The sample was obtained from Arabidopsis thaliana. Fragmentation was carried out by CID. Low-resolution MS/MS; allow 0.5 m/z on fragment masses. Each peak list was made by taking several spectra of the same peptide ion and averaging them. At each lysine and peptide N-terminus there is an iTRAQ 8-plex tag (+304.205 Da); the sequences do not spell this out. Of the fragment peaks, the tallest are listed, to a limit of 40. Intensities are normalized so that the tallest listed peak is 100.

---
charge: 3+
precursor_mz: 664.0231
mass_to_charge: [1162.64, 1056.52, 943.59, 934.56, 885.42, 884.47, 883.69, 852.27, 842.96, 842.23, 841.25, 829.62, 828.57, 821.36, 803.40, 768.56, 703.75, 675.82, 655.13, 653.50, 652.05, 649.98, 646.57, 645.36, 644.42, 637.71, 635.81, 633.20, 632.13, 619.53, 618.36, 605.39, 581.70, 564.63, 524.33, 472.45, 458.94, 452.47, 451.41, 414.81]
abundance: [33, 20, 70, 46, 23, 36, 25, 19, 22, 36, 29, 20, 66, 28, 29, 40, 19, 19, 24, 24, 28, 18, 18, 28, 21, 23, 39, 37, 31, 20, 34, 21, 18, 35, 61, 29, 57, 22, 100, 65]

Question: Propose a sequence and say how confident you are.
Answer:
* NWDTILDPLDQSLR (99%)

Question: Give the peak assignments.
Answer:
618.36	y5
828.57	y7
414.81	y7^2
943.59	y8
472.45	y8^2
1056.52	y9
635.81	y11^2
605.39	b2
821.36	b4
934.56	b5
1162.64	b7
852.27	b12^2
803.40	b4-H2O
842.96	b12-H2O^2
829.62	y7 13C

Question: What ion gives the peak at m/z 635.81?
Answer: m/z 635.81 is identified as y11^2, representing the last 11 residues (TILDPLDQSLR), charge 2+.